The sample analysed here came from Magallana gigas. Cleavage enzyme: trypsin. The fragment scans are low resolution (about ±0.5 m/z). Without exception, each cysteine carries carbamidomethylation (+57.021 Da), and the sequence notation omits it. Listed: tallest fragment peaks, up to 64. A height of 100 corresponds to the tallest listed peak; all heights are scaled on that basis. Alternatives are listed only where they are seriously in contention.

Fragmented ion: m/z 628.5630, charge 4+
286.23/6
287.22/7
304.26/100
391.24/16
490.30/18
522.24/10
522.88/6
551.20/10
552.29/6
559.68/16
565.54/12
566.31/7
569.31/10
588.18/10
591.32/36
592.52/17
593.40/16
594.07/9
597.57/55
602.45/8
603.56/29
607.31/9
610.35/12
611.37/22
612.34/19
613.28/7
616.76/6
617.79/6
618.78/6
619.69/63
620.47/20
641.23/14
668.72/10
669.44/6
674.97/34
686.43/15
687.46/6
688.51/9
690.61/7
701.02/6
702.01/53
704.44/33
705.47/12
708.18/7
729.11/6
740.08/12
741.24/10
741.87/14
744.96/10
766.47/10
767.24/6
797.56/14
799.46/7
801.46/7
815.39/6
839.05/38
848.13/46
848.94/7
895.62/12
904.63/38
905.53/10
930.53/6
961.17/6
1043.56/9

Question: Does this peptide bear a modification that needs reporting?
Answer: No, none to report.

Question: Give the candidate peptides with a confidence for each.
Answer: KGAGPTAAGESHEDAVDTILTVTDR
How sure: 99%
Alternatives: none found

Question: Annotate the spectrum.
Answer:
286.23 a4
391.24 y3
490.30 y4
591.32 y5
592.52 y5 13C
597.57 b13(2+)
602.45 y11(2+)
603.56 b19(3+)
641.23 b20(3+)
674.97 b21(3+)
686.43 y6-H2O
690.61 b15(2+)
704.44 y6
705.47 y6 13C
740.08 b16(2+)
797.56 b17(2+)
799.46 y7-H2O
839.05 b18-H2O(2+)
848.13 b18(2+)
895.62 b19-H2O(2+)
904.63 b19(2+)
961.17 b20(2+)

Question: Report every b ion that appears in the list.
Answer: b13, b15, b16, b17, b18, b19, b20 and b21.

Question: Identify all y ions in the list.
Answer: y3, y4, y5, y6 and y11.